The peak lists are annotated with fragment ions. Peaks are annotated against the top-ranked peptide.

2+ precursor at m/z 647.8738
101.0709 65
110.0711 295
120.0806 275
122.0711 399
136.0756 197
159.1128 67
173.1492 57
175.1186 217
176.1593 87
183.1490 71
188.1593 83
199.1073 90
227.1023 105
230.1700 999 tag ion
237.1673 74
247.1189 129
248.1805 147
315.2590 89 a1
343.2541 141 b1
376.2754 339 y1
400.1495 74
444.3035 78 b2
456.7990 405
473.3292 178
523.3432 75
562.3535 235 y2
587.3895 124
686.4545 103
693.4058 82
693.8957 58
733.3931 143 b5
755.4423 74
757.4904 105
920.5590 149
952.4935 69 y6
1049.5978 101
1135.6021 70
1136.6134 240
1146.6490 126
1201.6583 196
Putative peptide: (+229.16)-LTSSDWK(+229.16) (prob. 95%)
Molecular formula: C53[13C]8H97N11[15N]2O17; Intensity explained: 32%; Bonds covered: 4 of 6; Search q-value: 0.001; Cleavage: one end was not made by the enzyme; Residues whose order the peaks leave open: S3-D5

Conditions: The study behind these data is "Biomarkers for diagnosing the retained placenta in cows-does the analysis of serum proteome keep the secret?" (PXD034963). The sample derives from Bos taurus. The study asked whether the serum proteome of dairy cows reveals biomarkers of retained placenta. Serum collected 12-24 h after calving from 9 cows with retained placenta and 6 with physiologic puerperium was compared by TMT-labelled LC-MS/MS, with each run holding five samples plus a pooled internal standard. Recorded for this sample: material: serum; time: 12-24 h after calving; mixed groups: retained placenta and physiologic puerperium samples plus pooled internal standard. The protein sample was treated with trypsin for digestion. Data acquired on Q Exactive.